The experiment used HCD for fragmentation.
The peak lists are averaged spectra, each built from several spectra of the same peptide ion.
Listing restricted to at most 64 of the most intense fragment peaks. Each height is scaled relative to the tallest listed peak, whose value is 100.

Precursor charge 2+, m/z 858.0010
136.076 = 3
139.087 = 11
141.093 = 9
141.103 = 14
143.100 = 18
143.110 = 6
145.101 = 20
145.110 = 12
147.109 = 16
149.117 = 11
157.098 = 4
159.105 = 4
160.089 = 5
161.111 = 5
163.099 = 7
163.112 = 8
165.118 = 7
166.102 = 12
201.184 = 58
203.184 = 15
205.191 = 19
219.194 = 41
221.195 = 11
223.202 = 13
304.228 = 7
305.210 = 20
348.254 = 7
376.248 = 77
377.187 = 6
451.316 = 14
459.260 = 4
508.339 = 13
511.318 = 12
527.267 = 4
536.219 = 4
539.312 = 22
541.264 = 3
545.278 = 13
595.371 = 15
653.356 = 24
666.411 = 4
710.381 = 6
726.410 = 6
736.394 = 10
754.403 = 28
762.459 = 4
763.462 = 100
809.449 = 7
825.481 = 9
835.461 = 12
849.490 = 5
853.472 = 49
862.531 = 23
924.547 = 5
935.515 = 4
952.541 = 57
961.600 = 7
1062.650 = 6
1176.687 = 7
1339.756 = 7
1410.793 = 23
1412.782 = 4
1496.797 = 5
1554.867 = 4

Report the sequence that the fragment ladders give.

Neutral mass 1713.987 Da (precursor m/z 858.0010, 2+).

With water plus a proton (19.018) as the starting point, the y ladder from the C-terminus reads:
y1 451.316: +432.298 = K(+304.21)
y2 508.339: +57.023 = G
y3 595.371: +87.032 = S
y4 666.411: +71.040 = A
y5 763.462: +97.051 = P
y6 862.531: +99.069 = V
y7 961.600: +99.069 = V
y8 1062.650: +101.050 = T
y9 1176.687: +114.037 = N
y10 1339.756: +163.069 = Y
What remains between the final y ion and the whole peptide (MH+)? 375.24 = A with the terminal +304.21

Start at 1.007 (a proton) and follow the b series from the N-terminus:
b1 376.248: +375.241 = A with the terminal +304.21
b2 539.312: +163.064 = Y
b3 653.356: +114.044 = N
b4 754.403: +101.047 = T
b5 853.472: +99.069 = V
b6 952.541: +99.069 = V

(itraq8)-AYNTVVPASGK(itraq8), calculated mass 1713.987 Da, is the peptide that was matched.

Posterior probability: 0.99
Peaks accounted for:
  763.462 y5+
  376.248 b1+
  952.541 b6+
  853.472 b5+
  754.403 b4+
  653.356 b3+
  862.531 y6+
  539.312 b2+
  305.210 tag ion
  595.371 y3+
  451.316 y1+
  508.339 y2+
  835.461 b5-H2O+
  511.318 a2+
  736.394 b4-H2O+
  825.481 a5+
  1339.756 y10+
  961.600 y7+
  1176.687 y9+
  348.254 a1+
  726.410 a4+
  1062.650 y8+
  849.490 parent-NH3++
  924.547 a6+
  935.515 b6-NH3+
  666.411 y4+
  136.076 immonium Y